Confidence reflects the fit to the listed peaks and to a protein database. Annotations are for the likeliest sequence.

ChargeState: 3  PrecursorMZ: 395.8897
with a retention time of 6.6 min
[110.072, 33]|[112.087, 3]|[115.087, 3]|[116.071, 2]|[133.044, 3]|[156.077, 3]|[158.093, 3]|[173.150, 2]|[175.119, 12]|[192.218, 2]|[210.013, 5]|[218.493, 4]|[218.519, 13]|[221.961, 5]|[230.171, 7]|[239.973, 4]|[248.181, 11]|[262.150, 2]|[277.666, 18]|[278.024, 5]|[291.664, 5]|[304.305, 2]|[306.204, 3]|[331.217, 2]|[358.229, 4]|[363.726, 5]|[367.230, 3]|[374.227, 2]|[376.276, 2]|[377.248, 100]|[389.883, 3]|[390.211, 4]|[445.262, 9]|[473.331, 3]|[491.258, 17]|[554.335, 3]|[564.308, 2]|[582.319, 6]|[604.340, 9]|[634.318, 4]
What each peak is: 175.119 y1 +R, 262.150 y2 +S, 390.211 y3 +Q, 491.258 y4 +T, 604.340 y5 +L, 358.229 b1 +(tmt)-Q, 445.262 b2 +S, 582.319 b3 +H, 291.664 b3 2+, 158.093 y1-NH3, 564.308 b3-H2O, 389.883 precursor-H2O 3+, 110.072 H immonium, 112.087 R-NH3 immonium, 230.171 intact tag
Suggested sequence: (tmt)-QSHLTQSR
Conf.: very strong, 99%
Modifications: a TMT 6/10/11-plex tag on the N-terminus
Species: Rattus norvegicus

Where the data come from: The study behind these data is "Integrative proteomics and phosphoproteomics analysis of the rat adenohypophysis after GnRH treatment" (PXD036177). The material is from Rattus norvegicus. Experimental condition: material: adenohypophysis; multiplexed conditions: negative control and GnRH (gonadorelin) treated. Digestion of the proteins employed trypsin. Fragmentation by HCD; spectra measured on Q Exactive HF.